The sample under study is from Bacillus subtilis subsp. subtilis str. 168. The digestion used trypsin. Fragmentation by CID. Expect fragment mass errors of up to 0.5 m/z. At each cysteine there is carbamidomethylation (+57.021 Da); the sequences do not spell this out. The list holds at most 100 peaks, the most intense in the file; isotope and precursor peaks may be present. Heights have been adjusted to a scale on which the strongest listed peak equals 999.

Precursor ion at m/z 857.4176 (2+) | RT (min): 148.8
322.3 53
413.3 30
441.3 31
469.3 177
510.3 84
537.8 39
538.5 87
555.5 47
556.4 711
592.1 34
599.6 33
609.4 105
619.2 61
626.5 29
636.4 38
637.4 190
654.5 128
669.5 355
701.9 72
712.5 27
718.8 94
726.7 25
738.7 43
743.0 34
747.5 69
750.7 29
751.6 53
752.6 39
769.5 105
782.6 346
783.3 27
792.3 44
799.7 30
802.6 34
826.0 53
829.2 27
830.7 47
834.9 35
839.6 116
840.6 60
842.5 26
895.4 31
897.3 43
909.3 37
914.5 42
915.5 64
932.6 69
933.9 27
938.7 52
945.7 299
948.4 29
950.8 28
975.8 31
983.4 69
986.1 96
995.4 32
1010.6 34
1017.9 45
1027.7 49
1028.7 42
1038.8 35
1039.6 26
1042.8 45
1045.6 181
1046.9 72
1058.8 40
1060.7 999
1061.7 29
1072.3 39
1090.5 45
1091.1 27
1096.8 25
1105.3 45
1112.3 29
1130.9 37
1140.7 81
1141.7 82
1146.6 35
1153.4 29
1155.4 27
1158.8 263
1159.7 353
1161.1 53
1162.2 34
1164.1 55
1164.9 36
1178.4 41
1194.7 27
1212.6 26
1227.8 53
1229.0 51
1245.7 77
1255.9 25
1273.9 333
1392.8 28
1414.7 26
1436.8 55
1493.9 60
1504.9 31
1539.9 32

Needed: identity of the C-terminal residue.
R = arginine.

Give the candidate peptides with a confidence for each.
GYGYNVDYLLSFFR (very high, 99%)

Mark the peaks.
* 1060.7 = y8
* 556.4 = y4
* 669.5 = y5
* 1159.7 = y9
* 782.6 = y6
* 1273.9 = y10
* 945.7 = y7
* 1158.8 = b10
* 637.4 = b6-NH3
* 1045.6 = b9
* 469.3 = y3
* 654.5 = b6
* 769.5 = b7
* 718.8 = y11++
* 538.5 = y4-H2O or b5-NH3
* 1141.7 = b10-NH3
* 1140.7 = b10-H2O
* 1245.7 = b11
* 932.6 = b8
* 915.5 = b8-NH3
* 1493.9 = y12
* 1436.8 = y11
* 1227.8 = b11-H2O
* 322.3 = y2
* 1027.7 = b9-H2O
* 555.5 = b5
* 1042.8 = y8-H2O
* 914.5 = b8-H2O
* 636.4 = b6-H2O
* 1539.9 = b13
* 441.3 = b4
* 413.3 = a4
* 1061.7 = y8 isotope
* 626.5 = a6
* 1392.8 = b12
* 1255.9 = y10-H2O

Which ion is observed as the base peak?
The ion y8 gives the peak at m/z 1060.7; it corresponds to the last 8 residues (DYLLSFFR), charge 1+.